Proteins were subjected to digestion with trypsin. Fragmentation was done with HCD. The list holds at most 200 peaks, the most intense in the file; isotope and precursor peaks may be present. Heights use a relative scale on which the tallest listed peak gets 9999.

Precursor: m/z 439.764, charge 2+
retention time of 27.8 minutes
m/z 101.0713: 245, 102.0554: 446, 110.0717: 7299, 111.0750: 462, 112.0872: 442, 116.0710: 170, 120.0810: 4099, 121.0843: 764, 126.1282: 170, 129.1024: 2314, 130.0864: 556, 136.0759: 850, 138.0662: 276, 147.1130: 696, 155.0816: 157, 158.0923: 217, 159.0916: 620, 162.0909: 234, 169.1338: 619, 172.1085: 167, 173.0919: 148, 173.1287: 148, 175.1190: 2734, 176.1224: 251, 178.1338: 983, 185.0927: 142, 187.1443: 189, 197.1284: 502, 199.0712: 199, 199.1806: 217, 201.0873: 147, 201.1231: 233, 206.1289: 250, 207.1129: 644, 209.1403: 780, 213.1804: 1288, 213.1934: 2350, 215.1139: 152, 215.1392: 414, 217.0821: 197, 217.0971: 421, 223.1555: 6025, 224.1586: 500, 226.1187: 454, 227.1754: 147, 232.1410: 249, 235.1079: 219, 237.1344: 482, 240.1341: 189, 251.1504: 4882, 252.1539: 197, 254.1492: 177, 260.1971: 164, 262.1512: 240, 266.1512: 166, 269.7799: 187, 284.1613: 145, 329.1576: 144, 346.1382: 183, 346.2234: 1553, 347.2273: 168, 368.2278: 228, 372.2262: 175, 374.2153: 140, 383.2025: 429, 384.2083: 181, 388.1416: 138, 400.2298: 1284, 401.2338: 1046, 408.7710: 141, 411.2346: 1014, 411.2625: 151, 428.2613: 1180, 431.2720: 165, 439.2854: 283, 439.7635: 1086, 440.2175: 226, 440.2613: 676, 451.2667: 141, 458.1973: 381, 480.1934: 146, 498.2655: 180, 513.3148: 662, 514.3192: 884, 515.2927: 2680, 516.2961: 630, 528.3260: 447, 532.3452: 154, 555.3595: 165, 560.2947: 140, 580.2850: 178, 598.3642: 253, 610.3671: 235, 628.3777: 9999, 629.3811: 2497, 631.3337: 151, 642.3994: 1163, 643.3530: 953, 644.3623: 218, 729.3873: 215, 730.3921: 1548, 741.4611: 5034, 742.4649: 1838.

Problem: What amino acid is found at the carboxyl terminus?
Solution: Arginine, R.

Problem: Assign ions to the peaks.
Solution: 175.12 -> y1+, 232.14 -> y2+, 428.26 -> y4+, 515.29 -> y5+, 628.38 -> y6+, 741.46 -> y7+, 251.15 -> b2+, 451.27 -> b4+, 158.09 -> y1-NH3+, 215.11 -> y2-NH3+, 411.23 -> y4-NH3+, 498.27 -> y5-NH3+, 610.37 -> y6-H2O+, 346.22 -> b3-H2O+, 223.16 -> a2+, 439.76 -> parent++, 169.13 -> internal-PV-CO, 173.13 -> internal-LS-CO, 185.09 -> internal-SP, 197.13 -> internal-PV, 199.18 -> internal-LL-CO, 201.12 -> internal-LS, 227.18 -> internal-LL, 254.15 -> internal-PVG, 266.15 -> internal-SPV-H2O, 284.16 -> internal-SPV, 411.26 -> internal-LLSP, 110.07 -> imm(H), 112.09 -> imm(R-NH3), 111.08 -> imm(H) M+1, 176.12 -> y1+ M+1, 224.16 -> a2+ M+1, 252.15 -> b2+ M+1, 347.23 -> b3-H2O+ M+1, 440.26 -> parent++ M+1, 516.30 -> y5+ M+1, 629.38 -> y6+ M+1, 742.46 -> y7+ M+1

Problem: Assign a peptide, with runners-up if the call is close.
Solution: HLLSPVGR, confident

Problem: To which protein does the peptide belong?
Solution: Sphingomyelin phosphodiesterase 4 (SMPD4, Q9NXE4, Homo sapiens), residues 789 to 796.